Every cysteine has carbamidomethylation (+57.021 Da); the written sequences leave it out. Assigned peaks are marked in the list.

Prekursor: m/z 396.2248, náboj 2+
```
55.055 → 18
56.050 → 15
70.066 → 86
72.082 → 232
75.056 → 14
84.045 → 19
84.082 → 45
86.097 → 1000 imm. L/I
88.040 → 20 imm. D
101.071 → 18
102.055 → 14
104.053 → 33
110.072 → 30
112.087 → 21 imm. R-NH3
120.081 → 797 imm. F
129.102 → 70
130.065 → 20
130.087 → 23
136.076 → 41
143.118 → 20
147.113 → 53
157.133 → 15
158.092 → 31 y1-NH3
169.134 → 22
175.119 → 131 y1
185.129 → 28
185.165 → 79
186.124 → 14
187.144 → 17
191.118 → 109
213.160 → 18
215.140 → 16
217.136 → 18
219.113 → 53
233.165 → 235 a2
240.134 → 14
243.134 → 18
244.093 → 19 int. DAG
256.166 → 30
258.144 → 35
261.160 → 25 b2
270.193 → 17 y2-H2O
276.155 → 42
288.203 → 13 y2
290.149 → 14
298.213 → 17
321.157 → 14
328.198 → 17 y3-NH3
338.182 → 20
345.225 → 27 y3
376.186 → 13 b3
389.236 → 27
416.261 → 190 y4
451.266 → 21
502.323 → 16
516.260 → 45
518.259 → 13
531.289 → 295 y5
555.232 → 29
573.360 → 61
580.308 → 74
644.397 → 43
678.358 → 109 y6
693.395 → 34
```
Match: LFDAGIR
Match probability: 99%
Modifications: none | Molecular formula: C36H58N10O10 | Precursor mass error: +1.7 ppm | Explained intensity: 63% | Bonds covered: 6 of 6 | Protein match: Serine hydroxymethyltransferase-like domain-containing protein (MXAN_4593, Q1D3L2) | Position in protein: 357-363 | Residues whose order the peaks leave open: none
Looks chimeric with: FAALIEK (2+), giving y1 147.11, b2 219.11, y2 276.16, b3 290.15, y4 502.32, y5 573.36, y6 644.40

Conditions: The sample was sourced from Myxococcus xanthus DK 1622. Protease used: trypsin. The data come from Q Exactive.